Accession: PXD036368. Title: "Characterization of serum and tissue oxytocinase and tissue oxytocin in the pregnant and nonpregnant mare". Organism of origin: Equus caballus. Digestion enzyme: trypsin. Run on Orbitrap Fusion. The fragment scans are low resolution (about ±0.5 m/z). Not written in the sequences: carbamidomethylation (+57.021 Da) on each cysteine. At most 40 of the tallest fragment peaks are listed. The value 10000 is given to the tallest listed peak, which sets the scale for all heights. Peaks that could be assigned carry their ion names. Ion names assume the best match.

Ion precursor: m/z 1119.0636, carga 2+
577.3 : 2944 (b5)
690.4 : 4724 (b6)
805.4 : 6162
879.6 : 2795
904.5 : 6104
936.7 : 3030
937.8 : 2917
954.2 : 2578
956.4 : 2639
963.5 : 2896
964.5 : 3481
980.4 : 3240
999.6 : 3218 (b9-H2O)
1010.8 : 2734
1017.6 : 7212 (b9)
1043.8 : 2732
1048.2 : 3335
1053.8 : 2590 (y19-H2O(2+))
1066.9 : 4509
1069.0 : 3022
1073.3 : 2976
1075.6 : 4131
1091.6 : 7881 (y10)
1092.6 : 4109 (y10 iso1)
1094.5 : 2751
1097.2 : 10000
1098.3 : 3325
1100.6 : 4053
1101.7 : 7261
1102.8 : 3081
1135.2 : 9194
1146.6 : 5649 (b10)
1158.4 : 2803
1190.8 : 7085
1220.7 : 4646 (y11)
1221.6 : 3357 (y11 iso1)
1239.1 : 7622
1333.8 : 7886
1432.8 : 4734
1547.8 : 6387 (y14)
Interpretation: LGEYNIEVVEGNEQFINAAK (low)